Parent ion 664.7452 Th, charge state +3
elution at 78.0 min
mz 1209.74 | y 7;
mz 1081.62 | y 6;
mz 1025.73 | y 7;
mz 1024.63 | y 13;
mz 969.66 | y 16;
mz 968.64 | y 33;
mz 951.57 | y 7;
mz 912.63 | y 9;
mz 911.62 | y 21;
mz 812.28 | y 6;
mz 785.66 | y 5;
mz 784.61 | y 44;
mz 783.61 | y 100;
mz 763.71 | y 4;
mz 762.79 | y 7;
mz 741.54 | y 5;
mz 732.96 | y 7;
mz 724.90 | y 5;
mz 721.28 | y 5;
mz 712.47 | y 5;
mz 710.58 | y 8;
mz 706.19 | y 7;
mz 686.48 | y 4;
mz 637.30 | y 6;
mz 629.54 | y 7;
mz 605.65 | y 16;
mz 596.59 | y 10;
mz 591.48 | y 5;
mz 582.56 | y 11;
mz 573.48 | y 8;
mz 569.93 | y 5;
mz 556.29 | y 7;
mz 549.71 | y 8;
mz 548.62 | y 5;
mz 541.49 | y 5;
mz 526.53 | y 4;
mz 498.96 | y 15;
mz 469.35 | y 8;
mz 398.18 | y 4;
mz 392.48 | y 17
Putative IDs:
* AQLLLGRHLHALPLRQR (prob. 0.45)
* another sequence or form (prob. 0.55)
Interpreted peaks:
605.65	b11++
783.61	y13++

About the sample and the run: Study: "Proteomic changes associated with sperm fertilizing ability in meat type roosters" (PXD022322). The biological material was derived from Gallus gallus. Sperm proteins separated by SDS-PAGE, gel slices reduced, alkylated, trypsin digested; nanoLC (C18, 90 min gradient) on LTQ Orbitrap Velos, positive DDA, CID, triplicate injections. Recorded for this sample: material: spermatozoa. Proteins were subjected to digestion with trypsin. Acquisition instrument: LTQ Orbitrap Velos. The fragment scans are low resolution (about ±0.5 m/z).